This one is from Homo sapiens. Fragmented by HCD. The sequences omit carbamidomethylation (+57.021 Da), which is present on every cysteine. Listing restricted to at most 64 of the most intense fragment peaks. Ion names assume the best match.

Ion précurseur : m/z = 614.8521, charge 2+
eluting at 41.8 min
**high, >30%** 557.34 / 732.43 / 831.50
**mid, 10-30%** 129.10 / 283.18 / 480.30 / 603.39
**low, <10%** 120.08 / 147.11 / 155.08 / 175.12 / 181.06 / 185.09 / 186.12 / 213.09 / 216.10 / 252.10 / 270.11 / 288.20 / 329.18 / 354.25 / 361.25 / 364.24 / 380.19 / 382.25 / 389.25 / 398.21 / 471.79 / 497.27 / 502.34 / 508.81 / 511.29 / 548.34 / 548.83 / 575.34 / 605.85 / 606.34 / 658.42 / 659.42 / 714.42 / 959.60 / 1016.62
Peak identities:
557.34,y10++
831.50,y7
732.43,y6
603.39,y5
283.18,int PGK
480.30,y8++
382.25,int PGKV
508.81,y9++
1016.62,y9
186.12,int GK
606.34,prec-NH3++
398.21,b4
175.12,y1
185.09,a2
213.09,b2
959.60,y8
605.85,prec-H2O++
548.83,y10-H2O++ 13C
548.34,y10-H2O++
389.25,y3
252.10,b3-H2O
270.11,b3
502.34,y4
511.29,int PGKVE
497.27,b5
380.19,b4-H2O
155.08,int PG
714.42,y6-H2O
288.20,y2
471.79,y8-NH3++
Suggested sequence: DPGKVETLTIR - near certain
Modifications: none
Calculated monoisotopic mass: 1227.6823 Da
Intensity explained: 88%
Bond coverage: 10 of 10
Protein match: Toll-like receptor 2 (TLR2, O60603)
Protein's organism: Homo sapiens